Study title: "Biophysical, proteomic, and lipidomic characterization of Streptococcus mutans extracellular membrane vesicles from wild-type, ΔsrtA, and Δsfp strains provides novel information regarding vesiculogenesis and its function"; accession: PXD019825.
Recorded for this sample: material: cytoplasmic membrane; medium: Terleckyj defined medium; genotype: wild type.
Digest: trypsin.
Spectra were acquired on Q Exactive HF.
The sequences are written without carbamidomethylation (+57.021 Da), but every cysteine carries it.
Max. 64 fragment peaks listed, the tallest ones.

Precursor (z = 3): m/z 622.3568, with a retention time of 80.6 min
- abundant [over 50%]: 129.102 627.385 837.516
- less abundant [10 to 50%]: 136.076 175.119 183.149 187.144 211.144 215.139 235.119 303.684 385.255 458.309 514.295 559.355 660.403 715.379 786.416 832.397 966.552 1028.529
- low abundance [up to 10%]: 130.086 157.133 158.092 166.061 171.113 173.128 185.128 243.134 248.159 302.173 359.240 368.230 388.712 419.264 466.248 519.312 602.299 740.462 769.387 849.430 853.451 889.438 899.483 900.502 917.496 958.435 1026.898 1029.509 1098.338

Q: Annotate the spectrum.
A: {"175.119": "y1 +R", "385.255": "y3 +PI", "514.295": "y4 +E", "627.385": "y5 +I", "740.462": "y6 +I", "837.516": "y7 +P", "419.264": "y7++", "966.552": "y8 +E", "602.299": "b5", "715.379": "b6 +L", "786.416": "b7 +A", "1028.529": "b9 +IE", "158.092": "y1-NH3", "368.230": "y3-NH3", "211.144": "b2-NH3", "769.387": "b7-NH3", "157.133": "internal-LA-CO", "185.128": "internal-LA", "215.139": "internal-IE-CO", "243.134": "internal-IE"}

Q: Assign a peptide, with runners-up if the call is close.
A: KVMENLAIEPIIEPIR (prob. 99%)
Likely co-fragmented peptide: SKPHVNIGTIGHVDHGKTTLTAAITTVLAR/5 at m/z 622.55, with y3 359.240, y4 458.309, y5 559.355, y6 660.403